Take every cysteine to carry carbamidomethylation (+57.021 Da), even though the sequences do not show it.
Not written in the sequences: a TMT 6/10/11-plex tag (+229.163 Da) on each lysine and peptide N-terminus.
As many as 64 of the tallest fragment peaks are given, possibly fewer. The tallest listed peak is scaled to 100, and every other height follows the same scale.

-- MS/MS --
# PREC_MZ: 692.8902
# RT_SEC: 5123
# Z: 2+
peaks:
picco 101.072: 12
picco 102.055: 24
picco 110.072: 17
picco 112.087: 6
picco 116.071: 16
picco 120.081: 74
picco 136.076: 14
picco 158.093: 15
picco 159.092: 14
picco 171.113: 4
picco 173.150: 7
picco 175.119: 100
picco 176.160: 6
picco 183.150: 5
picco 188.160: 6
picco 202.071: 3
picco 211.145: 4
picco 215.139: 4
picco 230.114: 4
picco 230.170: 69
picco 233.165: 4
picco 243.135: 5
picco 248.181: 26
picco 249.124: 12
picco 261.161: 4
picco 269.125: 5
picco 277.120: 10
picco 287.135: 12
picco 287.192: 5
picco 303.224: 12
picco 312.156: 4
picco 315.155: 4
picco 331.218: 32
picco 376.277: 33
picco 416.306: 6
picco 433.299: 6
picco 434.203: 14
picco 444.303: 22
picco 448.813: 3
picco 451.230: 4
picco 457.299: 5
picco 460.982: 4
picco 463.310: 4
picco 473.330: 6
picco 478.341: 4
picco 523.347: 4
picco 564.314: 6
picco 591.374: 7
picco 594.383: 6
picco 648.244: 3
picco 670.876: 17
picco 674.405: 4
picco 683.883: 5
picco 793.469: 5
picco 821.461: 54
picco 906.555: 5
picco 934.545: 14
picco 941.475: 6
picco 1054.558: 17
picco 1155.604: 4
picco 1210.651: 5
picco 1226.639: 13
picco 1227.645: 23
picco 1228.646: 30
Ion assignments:
  175.119 y1 +R
  451.230 y3 +FE
  564.314 y4 +L
  941.475 y7 +FTE
  1054.558 y8 +L
  331.218 b1 +T
  444.303 b2 +L
  591.374 b3 +F
  821.461 b5 +TE
  934.545 b6 +L
  1210.651 b8 +FE
  158.093 y1-NH3
  287.135 y2-NH3
  434.203 y3-NH3
  674.405 b4-H2O
  303.224 a1
  416.306 a2
  793.469 a5
  906.555 a6
  683.883 precursor-H2O^2
  215.139 int EL-CO
  233.165 int LF-CO
  243.135 int EL
  249.124 int FT
  261.161 int LF
  277.120 int FE
  102.055 E immonium
  112.087 R-NH3 immonium
  120.081 F immonium
  230.170 whole tag
Putative peptide: TLFTELFER (near certain)
Modified residues: only the fixed ones | Molecular formula: C62[13C]4H102N13[15N]O18 | Theoretical neutral mass: 1383.7601 Da | Precursor error: +4.1 ppm | Share of listed intensity explained: 64% | Source protein: non-specific serine/threonine protein kinase (CSNK1G1, A0A669BRX9) | Species: Oreochromis niloticus | Neutral mass: 1383.766 Da | Residues whose order the peaks leave open: T4-E5, F7-E8

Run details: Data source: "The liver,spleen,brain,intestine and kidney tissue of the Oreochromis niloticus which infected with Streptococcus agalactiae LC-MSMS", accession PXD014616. The sample was obtained from Oreochromis niloticus niloticus. Recorded for this sample: fraction: 5. Digested with trypsin. Fragmentation by HCD; spectra measured on Q Exactive.